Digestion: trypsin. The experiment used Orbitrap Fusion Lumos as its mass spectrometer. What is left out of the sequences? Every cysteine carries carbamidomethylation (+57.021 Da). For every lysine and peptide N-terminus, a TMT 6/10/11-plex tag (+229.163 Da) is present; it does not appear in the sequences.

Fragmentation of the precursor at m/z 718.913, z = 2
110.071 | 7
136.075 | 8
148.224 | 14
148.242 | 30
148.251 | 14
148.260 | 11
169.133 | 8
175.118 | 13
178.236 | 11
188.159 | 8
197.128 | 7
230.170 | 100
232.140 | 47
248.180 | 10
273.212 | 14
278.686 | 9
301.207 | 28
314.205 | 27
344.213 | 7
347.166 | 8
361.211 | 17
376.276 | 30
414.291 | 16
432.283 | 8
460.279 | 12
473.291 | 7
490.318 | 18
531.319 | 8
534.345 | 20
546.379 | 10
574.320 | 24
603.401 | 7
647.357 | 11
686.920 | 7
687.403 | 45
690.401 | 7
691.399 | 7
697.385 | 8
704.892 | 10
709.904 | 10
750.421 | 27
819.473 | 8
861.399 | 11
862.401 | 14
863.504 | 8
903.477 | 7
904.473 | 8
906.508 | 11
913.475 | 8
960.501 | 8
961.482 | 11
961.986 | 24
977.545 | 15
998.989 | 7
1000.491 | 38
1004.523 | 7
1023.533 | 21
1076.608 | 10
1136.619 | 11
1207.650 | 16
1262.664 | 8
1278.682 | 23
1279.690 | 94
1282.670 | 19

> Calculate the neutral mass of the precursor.
1435.811 Da, calculated as (m/z − 1.00728) × 2.

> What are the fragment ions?
* 376.276 = y1
* 534.345 = y3
* 750.421 = y5
* 863.504 = y6
* 1023.533 = y7
* 1136.619 = y8
* 301.207 = b1
* 414.291 = b2
* 574.320 = b3
* 687.403 = b4
* 903.477 = b6
* 960.501 = b7
* 273.212 = a1
* 709.904 = prec-H2O++
* 230.170 = intact tag

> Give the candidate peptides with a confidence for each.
{"AICISEGTK": "99%"}